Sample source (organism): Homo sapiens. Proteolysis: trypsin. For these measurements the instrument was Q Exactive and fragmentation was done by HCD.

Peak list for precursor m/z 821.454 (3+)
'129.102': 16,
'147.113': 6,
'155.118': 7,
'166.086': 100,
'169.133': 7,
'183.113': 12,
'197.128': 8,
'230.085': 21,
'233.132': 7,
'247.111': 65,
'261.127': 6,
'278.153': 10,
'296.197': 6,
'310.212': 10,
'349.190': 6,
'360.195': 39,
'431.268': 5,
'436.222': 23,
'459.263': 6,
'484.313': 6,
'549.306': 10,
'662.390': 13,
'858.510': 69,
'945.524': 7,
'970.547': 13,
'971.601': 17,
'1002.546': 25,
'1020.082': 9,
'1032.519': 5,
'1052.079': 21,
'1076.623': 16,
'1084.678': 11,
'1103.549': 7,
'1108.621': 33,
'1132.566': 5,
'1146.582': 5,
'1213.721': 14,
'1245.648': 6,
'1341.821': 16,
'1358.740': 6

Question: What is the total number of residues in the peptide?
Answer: Residue count: 22.

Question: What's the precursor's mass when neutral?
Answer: Subtract 1.00728 from the m/z and multiply the result by 3: 2461.340 Da.

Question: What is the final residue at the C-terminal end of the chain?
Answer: Lysine (K).

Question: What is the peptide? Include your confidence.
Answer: VM[Oxidation]LVNSM[Oxidation]NTVKELLPVLISAMK [0.99]

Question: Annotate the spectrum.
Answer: 129.102 -> y(1)-H2O, 147.113 -> y(1), 169.133 -> int PV-CO, 183.113 -> b(2)-CH4SO, 197.128 -> int PV, 247.111 -> b(2), 261.127 -> y(2)-NH3, 278.153 -> y(2), 296.197 -> b(3)-CH4SO, 310.212 -> int LPV, 349.190 -> y(3), 360.195 -> b(3), 431.268 -> a(4), 436.222 -> y(4), 459.263 -> b(4), 484.313 -> int KELL, 549.306 -> y(5), 662.390 -> y(6), 858.510 -> y(8), 945.524 -> y(17)++, 970.547 -> y(18)-CH4SO++, 971.601 -> y(9), 1002.546 -> y(18)++, 1020.082 -> y(19)-CH4SO++, 1052.079 -> y(19)++, 1076.623 -> y(20)-CH4SO++, 1084.678 -> y(10), 1108.621 -> y(20)++, 1213.721 -> y(11), 1341.821 -> y(12)

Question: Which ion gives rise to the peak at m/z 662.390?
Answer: Peak m/z 662.390 -> y(6): the last 6 residues (LISAMK), charge 1+.